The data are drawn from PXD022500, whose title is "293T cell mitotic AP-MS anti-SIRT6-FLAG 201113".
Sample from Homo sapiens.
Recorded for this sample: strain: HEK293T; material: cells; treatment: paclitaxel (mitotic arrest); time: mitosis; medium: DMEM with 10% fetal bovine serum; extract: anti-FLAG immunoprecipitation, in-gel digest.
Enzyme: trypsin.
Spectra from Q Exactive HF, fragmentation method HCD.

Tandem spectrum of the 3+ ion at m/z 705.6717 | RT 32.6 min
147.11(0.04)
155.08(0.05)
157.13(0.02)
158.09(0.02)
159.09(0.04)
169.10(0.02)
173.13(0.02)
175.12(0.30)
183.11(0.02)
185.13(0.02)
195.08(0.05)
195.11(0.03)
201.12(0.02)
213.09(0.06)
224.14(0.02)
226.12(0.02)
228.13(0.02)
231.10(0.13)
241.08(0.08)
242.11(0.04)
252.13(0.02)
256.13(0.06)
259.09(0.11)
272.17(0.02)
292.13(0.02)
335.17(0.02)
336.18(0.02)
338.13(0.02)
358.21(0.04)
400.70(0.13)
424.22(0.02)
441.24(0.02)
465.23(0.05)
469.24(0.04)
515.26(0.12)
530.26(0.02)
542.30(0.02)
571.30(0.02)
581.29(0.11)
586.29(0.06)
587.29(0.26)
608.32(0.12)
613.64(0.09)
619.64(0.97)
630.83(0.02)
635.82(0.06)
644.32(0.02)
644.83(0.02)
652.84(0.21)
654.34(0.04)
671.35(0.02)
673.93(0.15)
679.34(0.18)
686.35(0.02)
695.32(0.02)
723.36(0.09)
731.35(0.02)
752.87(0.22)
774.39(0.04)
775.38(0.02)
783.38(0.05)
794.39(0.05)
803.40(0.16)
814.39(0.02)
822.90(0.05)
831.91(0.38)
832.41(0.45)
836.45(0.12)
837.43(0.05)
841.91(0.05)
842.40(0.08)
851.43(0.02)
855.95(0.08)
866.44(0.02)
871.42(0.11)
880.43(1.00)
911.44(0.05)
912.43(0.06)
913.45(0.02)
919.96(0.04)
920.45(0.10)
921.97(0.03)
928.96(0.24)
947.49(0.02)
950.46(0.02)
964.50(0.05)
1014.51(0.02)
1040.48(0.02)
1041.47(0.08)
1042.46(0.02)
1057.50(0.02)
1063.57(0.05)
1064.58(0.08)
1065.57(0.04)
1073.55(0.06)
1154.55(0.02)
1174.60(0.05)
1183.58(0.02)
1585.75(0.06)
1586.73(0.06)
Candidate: EEPPGTFSVIEEERPQDR (99%)
PTMs: none
Chemical formula: C90H139N25O34
Theoretical neutral mass: 2113.9916 Da
Precursor mass error: +0.8 ppm
Matched intensity: 68%
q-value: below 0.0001
Protein match: Anaphase-promoting complex subunit 2 (ANAPC2, Q9UJX6)
Location: 707-724
Protein's organism: Homo sapiens
Neutral mass: 2113.993 Da
Order not fixed by the main ion series: I10-E11, P15-D17
Matched peaks:
y1 +R 175.12
y4 +PQD 515.26
y5 +R 671.35
y5++ 336.18
y6++ +E 400.70
y7++ +E 465.23
y9++ +IE 586.29
y10++ +V 635.82
y11++ +S 679.34
y12++ +F 752.87
y13++ +T 803.40
y14++ +G 831.91
y15++ +P 880.43
y15+++ 587.29
y16++ +P 928.96
y16+++ 619.64
b2 +EE 259.09
y1-NH3 158.09
y5-NH3 654.34
y6-NH3 783.38
y7-H2O 911.44
y8-H2O 1040.48
y8-NH3 1041.47
y9-NH3 1154.55
y13-H2O++ 794.39
y14-H2O++ 822.90
y15-H2O++ 871.42
y16-H2O++ 919.96
y16-NH3++ 920.45
b2-H2O 241.08
b3-H2O 338.13
a2 231.10
internal-PG 155.08
internal-PP 195.11
internal-PQ 226.12
internal-PPG 252.13
internal-PGT 256.13
y14++ isotope 832.41